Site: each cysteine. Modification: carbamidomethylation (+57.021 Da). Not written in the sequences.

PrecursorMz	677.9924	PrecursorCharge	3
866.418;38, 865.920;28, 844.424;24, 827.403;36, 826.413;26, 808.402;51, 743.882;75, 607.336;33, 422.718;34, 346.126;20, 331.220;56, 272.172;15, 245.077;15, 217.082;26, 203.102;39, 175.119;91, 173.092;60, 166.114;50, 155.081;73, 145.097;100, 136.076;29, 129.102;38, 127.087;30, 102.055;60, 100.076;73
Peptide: ATEDEGSEQKIPEATN(+0.98)RR (very likely)
Modified residues: deamidation on N16 | Theoretical neutral mass: 2030.9505 Da | Backbone bonds with an ion: 8 of 17 | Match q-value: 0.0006 | Precursor neutral mass: 2030.955 Da | Order not fixed by the main ion series: A1-T2, G6-E8, Q9-I11, P12-N16
Explained peaks: {"immonium E": 102.055, "a2": 145.097, "b2-H2O": 155.081, "y2^2": 166.114, "b2": 173.092, "y1": 175.119, "int SE": 217.082, "int ED": 245.077, "y2": 331.220, "int TED": 346.126, "y7^2": 422.718, "y10^2": 607.336, "y13^2": 743.882, "y14^2": 808.402, "y7-H2O": 826.413, "y7-NH3": 827.403, "y7": 844.424, "y15^2": 865.920, "y15^2 isotope": 866.418}

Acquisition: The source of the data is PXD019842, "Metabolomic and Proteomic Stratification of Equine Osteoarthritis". The sample was taken from Equus caballus. Synovial fluid treated with hyaluronidase and filtered; native or ProteoMiner-depleted; trypsin (plus Lys-C for depleted) digestion; nanoLC Q Exactive, 60, 90 or 120 min gradients. Sample conditions: material: synovial fluid; extract: native (no depletion). The protease used was trypsin. The mass spectrometer used for acquisition was Q Exactive.